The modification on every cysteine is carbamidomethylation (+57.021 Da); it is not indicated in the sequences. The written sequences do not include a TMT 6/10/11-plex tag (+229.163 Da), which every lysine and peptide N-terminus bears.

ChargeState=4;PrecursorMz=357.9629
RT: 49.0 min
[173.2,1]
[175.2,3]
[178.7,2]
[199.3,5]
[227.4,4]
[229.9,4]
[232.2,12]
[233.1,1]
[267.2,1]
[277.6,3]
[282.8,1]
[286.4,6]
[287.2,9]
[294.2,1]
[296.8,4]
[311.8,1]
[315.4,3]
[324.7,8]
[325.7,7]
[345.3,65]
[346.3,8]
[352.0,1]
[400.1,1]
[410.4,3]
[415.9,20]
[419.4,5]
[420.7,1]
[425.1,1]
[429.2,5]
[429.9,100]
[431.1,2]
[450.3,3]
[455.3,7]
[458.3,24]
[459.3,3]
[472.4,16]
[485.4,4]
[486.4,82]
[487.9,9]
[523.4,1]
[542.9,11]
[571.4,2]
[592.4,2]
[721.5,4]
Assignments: {"175.2": "y1 +R", "232.2": "y2 +G", "345.3": "y3 +L", "458.3": "y4 +L", "571.4": "y5 +I", "286.4": "y5^2+", "419.4": "y7^2+ +EH", "487.9": "y8^2+ +H", "287.2": "b1 +G", "455.3": "b3 +PA", "296.8": "b4^2+ +H", "721.5": "b5 +E", "429.9": "b6^2+ +H", "486.4": "b7^2+ +I", "324.7": "b7^3+", "542.9": "b8^2+ +L", "410.4": "y7-H2O^2+", "459.3": "y4 isotope"}
Assignment: GPAHEHILLGR
Estimated probability: 99%
PTMs: only the fixed ones
Chemical formula: C61[13C]4H106N19[15N]O16
Monoisotopic mass: 1427.8200 Da
Bonds covered: 9 of 10
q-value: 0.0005
Source protein: Obg-like ATPase 1 (PAPYR_10130, A0ABQ8U9G6)
Location: 26-36
Protein's organism: Paratrimastix pyriformis
Precursor neutral mass: 1427.822 Da

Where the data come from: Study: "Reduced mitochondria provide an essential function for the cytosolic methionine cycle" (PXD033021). Source organism: Paratrimastix pyriformis. Recorded for this sample: material: cells; tmt channels: differential centrifugation subcellular fractions (LOPIT). The digesting enzyme was trypsin. Acquisition: CID on Orbitrap Fusion. MS2 resolution: low (0.5 m/z tolerance).